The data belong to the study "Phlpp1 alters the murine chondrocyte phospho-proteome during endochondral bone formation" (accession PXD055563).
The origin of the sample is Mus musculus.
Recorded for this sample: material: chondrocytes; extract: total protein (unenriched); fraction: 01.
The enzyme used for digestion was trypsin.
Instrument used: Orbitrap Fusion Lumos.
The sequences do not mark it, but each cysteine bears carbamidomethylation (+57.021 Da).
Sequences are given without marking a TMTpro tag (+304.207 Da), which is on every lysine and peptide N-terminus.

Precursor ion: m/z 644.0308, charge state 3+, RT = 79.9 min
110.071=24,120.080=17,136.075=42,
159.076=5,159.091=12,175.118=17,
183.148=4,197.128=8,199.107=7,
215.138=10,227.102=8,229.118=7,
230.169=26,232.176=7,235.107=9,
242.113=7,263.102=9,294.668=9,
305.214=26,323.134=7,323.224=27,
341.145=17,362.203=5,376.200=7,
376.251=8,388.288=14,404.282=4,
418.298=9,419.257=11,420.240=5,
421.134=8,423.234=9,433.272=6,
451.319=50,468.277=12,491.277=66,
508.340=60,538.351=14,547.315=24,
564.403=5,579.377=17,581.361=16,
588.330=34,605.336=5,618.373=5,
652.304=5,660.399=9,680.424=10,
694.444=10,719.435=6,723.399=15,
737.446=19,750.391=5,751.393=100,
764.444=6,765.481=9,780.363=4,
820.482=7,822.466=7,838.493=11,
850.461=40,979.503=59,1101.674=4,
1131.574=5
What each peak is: 451.32 = y1 +K, 508.34 = y2 +G, 579.38 = y3 +A, 680.42 = y4 +T, 737.45 = y5 +G, 838.49 = y6 +T, 376.25 = b1 +A, 491.28 = b2 +D, 588.33 = b3 +P, 751.39 = b4 +Y, 850.46 = b5 +V, 979.50 = b6 +E, 719.44 = y5-H2O, 820.48 = y6-H2O, 723.40 = a4, 822.47 = a5, 159.08 = int(TG), 197.13 = int(IT-H2O), 215.14 = int(IT), 229.12 = int(VE), 136.08 = immonium Y, 305.21 = whole tag
Top hit: ADPYVEITGTAGK
Probability: 99%
Precursor error: +0.1 ppm | Bonds covered: 12 of 12 | From protein: Deoxynucleoside triphosphate triphosphohydrolase SAMHD1 (Samhd1, Q60710) | Protein positions: 436-448 | Protein's organism: Mus musculus | Neutral mass: 1929.071 Da | Residues whose order the peaks leave open: none